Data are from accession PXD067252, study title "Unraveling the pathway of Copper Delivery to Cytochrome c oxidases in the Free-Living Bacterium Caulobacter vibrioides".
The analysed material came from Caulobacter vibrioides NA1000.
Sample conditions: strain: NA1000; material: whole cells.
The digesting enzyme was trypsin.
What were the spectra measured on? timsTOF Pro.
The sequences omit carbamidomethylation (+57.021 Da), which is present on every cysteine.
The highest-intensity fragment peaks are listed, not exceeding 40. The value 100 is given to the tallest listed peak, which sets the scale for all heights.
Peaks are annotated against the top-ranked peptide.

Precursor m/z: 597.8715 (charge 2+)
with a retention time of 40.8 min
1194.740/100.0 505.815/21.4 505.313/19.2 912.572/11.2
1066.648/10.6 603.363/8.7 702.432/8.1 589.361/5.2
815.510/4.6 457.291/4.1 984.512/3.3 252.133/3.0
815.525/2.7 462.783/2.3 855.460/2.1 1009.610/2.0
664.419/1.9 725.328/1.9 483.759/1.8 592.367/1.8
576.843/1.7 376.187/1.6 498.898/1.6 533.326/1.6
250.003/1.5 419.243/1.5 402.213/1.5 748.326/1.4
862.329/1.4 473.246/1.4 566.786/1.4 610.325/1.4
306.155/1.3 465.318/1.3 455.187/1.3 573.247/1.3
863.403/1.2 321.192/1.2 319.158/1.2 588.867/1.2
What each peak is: 306.155 y2+ +MR; 419.243 y3+ +L; 603.363 y5+ +AL; 702.432 y6+ +V; 815.510 y7+ +I; 912.572 y8+ +P; 1009.610 y9+ +P; 505.313 y9++; 1066.648 y10+ +G; 402.213 y3-NH3+; 588.867 precursor-H2O++; 589.361 precursor-NH3++; 1194.740 precursor+; 252.133 internal-GPP; 505.815 y9++ iso1
First choice: KGPPIVALLMR, probability 0.99
Modified residues: none
Molecular formula: C55H99N15O12S
Precursor mass error: -2.8 ppm
Explained intensity: 82%
Bonds covered: 8 of 10
Measured neutral mass: 1193.728 Da
Order not fixed by the main ion series: A7-L8, M10-R11